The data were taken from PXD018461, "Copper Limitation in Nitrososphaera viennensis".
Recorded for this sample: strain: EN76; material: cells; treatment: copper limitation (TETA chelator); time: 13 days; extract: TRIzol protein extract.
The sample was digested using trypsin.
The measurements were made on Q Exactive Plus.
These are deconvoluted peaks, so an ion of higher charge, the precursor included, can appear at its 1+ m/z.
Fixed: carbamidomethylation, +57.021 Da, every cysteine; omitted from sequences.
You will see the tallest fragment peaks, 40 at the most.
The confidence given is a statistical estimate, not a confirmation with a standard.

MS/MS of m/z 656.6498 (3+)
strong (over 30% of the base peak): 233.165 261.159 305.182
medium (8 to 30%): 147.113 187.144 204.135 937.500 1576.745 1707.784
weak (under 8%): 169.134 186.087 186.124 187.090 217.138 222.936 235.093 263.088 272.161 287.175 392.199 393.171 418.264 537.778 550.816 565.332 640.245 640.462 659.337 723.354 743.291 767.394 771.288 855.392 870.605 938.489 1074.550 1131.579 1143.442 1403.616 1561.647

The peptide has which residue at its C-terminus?
Lysine (K)

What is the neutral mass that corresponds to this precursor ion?
By the relation M = (m/z − 1.00728) × 3, M is 1966.928 Da.

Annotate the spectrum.
y(1) +K at 147.113, y(2) +G at 204.135, y(3) +T at 305.182, y(4) +I at 418.264, y(5) +F at 565.332, y(7) +SD at 767.394, y(9) +GI at 937.500, y(10) +H at 1074.550, y(10)^2+ at 537.778, y(11) +G at 1131.579, y(14)^2+ +ENA at 723.354, y(15) +M at 1576.745, y(16) +M at 1707.784, b(2) +FL at 261.159, b(3) +M at 392.199, b(13) at 1403.616, y(2)-18 at 186.124, y(3)-18 at 287.175, a(2) at 233.165, int. NA at 186.087, int. MM-28 at 235.093, int. MM at 263.088, int. ITG at 272.161

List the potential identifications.
FLMMENAGHGISDFITGK [0.99]

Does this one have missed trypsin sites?
No site was missed.